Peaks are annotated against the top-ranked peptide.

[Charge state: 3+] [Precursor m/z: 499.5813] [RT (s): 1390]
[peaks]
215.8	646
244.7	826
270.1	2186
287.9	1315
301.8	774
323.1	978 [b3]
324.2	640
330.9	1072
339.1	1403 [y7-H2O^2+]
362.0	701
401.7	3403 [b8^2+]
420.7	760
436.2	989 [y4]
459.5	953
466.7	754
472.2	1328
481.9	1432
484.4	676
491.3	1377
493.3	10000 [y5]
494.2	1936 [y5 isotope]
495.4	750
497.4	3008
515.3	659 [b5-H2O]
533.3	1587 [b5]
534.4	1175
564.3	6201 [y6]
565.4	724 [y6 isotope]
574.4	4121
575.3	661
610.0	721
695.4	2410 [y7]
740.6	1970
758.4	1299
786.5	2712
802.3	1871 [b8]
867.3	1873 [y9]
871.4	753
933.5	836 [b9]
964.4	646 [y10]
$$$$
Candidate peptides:
1) GHKPLPGDMAGSSSR [very high, 99%]
Molecular formula: C61H101N21O21S
Error: +1.3 ppm
Explained intensity: 52%

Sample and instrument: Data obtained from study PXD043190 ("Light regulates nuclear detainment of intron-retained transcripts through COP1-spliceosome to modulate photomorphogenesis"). Sample organism: Arabidopsis thaliana. Sample conditions: genotype: DCS6 overexpression (YFP tag); treatment: immunoprecipitation bait DCS6 (YFP tag). The enzyme used for digestion was trypsin. Instrument: Orbitrap Fusion (fragmentation by HCD). Fragments were measured at unit resolution, so match them within 0.5 m/z.